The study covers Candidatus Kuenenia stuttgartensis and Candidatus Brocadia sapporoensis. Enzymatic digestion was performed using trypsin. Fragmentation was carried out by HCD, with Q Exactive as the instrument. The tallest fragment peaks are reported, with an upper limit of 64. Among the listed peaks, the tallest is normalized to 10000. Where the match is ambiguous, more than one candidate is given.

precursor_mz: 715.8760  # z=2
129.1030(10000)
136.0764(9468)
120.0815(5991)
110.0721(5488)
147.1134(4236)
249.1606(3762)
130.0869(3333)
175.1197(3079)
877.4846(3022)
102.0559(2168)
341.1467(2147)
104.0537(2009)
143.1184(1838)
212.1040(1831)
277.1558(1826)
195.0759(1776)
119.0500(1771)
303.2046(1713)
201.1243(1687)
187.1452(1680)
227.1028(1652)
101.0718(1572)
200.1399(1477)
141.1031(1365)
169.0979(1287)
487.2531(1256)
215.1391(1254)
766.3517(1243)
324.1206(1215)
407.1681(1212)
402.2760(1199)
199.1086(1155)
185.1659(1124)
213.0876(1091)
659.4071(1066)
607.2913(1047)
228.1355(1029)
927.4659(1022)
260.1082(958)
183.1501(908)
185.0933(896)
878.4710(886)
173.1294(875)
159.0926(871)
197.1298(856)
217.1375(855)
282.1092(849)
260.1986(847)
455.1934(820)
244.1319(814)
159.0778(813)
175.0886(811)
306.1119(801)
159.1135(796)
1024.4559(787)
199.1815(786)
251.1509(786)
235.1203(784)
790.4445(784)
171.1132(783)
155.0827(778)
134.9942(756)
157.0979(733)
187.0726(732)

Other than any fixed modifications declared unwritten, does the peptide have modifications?
No, there is none to report.

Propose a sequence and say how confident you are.
NPENVSMSGIVGVK
Confidence: almost certain, 99%
Not ruled out: none

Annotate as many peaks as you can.
102.0559: E immonium | 104.0537: M immonium | 129.1030: y1-18 | 130.0869: y1-17 | 147.1134: y1 | 195.0759: b2-17 | 212.1040: b2 | 303.2046: y3 | 306.1119: internal-SMS | 324.1206: b3-17 | 341.1467: b3 | 402.2760: y4 | 455.1934: b4 | 659.4071: y7 | 790.4445: y8 | 877.4846: y9

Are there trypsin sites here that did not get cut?
Count: 0.

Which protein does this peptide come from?
Beta sliding clamp (dnaN, A0A2C9CIQ4, Kuenenia stuttgartiensis), residues 186 to 199.